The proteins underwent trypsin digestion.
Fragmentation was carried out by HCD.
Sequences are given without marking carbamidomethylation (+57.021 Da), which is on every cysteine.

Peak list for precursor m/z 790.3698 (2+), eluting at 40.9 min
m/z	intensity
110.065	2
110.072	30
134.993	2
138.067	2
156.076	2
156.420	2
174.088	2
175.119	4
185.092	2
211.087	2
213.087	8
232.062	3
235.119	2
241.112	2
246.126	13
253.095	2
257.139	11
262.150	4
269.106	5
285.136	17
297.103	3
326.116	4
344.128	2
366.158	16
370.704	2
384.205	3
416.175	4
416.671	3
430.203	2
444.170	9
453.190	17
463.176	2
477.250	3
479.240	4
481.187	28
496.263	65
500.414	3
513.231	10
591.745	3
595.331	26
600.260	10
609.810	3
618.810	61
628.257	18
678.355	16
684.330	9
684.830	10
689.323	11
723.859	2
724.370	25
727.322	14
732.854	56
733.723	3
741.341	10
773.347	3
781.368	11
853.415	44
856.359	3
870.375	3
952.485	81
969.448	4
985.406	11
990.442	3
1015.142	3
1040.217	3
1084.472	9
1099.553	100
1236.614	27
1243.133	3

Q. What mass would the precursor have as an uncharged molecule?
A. First m/z − 1.00728, then × 2: 1578.725 Da.

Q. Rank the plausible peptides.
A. DPMHFVEEVPHSR 0.99

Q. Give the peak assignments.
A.
1099.55 y(9)
952.49 y(8)
496.26 y(4)
618.81 y(10)++
732.85 y(12)++
853.42 y(7)
110.07 Imm-H
481.19 b(4)
1236.61 y(10)
595.33 y(5)
724.37 y(6)
628.26 b(5)
453.19 a(4)
285.14 internal HF
366.16 internal PMH
727.32 b(6)
257.14 internal HF-CO
781.37 precursor-H2O++
985.41 b(8)
513.23 internal PMHF
600.26 a(5)
741.34 internal PMHFVE
684.83 y(11)++ iso1
684.33 y(11)++
1084.47 b(9)
213.09 b(2)
269.11 internal MH
479.24 y(4)-NH3
175.12 y(1)
326.12 b(3)-H2O
262.15 y(2)
416.18 internal MHF
609.81 y(10)-H2O++
384.21 internal HFV
856.36 b(7)
344.13 b(3)
241.11 internal MH-CO
723.86 y(12)-H2O++
463.18 b(4)-H2O
185.09 a(2)
235.12 internal PH

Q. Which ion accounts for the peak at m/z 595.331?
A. That peak, m/z 595.331, is y(5): the last 5 residues (VPHSR), charge 1+.

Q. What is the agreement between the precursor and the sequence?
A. Taking 790.3697 as the calculated m/z, the error equals +0.1 ppm.